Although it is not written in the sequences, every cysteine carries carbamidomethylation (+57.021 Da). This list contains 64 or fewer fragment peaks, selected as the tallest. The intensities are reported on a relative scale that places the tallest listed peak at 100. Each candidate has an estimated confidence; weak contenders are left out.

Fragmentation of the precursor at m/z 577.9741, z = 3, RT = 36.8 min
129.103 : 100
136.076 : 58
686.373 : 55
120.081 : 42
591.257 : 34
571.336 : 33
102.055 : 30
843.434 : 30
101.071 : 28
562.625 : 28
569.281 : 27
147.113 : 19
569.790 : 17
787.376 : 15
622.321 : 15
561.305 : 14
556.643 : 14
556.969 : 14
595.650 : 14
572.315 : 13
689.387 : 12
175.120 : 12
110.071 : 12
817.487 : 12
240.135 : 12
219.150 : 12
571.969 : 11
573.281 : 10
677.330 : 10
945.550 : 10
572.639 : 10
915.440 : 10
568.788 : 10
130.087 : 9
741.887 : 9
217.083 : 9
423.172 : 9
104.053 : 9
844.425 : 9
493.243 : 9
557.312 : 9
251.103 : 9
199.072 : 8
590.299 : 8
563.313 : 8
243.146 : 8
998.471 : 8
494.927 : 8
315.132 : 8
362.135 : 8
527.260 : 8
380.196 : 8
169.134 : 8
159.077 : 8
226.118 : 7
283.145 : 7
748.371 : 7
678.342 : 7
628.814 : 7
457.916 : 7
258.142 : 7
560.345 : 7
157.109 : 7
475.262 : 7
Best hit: M[+15.9949]TARDPVQKELATQK (90%)
PTMs: oxidation on M1 | Calculated monoisotopic mass: 1730.8985 Da | Error: +1.1 ppm | Share of listed intensity explained: 37% | Bonds covered: 6 of 14
Fragment assignments: 147.113 [y1]; 560.345 [y5]; 689.387 [y6]; 817.487 [y7]; 945.550 [y8]; 571.336 [y10^2]; 591.257 [b5]; 787.376 [b7]; 915.440 [b8]; 129.103 [y1-18]; 130.087 [y1-17]; 258.142 [y2-17]; 527.260 [b5-64]; 556.643 [precursor-64^3]; 571.969 [precursor-18^3]; 101.071 [imm Q]; 102.055 [imm E]; 104.053 [imm M]

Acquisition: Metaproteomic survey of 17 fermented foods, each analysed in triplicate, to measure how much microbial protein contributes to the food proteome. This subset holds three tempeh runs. Recorded for this sample: material: tempeh; extract: SDS lysate, S-Trap tryptic peptides. For digestion, trypsin was used. Fragment spectra were generated by HCD and measured on Orbitrap Exploris 480.